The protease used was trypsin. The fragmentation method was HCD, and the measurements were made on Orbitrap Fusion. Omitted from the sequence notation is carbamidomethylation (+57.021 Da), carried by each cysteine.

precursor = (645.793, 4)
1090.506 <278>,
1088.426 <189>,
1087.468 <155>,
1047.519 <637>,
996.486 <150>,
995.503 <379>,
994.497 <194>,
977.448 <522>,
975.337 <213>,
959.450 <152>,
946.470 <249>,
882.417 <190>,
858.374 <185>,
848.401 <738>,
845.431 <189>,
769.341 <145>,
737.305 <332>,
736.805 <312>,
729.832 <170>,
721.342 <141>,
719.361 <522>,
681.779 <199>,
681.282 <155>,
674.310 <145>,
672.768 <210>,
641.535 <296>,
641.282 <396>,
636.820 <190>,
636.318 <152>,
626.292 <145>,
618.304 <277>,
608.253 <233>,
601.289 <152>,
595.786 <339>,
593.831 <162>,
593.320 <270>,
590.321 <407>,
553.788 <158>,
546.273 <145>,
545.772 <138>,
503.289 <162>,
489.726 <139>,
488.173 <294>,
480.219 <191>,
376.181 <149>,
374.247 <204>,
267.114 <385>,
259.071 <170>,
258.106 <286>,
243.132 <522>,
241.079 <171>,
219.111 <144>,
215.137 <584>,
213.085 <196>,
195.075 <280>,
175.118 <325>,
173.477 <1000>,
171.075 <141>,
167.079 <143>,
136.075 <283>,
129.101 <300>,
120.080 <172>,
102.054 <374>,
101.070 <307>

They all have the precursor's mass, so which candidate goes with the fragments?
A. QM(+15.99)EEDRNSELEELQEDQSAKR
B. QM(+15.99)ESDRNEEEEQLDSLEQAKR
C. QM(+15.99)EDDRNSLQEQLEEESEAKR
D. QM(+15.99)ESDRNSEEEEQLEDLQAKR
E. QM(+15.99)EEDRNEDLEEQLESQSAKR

Option C, QM(+15.99)EDDRNSLQEQLEEESEAKR.

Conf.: confident
Peak assignments: [(848.40, "y7+"), (215.14, "int(LE-CO)"), (243.13, "int(LE)"), (719.36, "y6+"), (977.45, "y8+"), (590.32, "y5+"), (641.28, "prec-H2O++++"), (102.05, "imm E"), (737.31, "b12-H2O++ iso1"), (175.12, "y1+"), (736.81, "b12-H2O++"), (101.07, "a1+"), (641.54, "prec-NH3++++"), (488.17, "b8-NH3++"), (258.11, "int(QE)"), (608.25, "b10-H2O++"), (975.34, "b8-NH3+"), (672.77, "b11-H2O++"), (374.25, "y3+"), (681.78, "b11++"), (480.22, "y8-H2O++"), (1088.43, "b9-NH3+"), (729.83, "y12-NH3++"), (259.07, "b2-NH3+"), (503.29, "y4+"), (601.29, "y10-NH3++"), (546.27, "y9++ iso1"), (674.31, "y11++"), (545.77, "y9++")]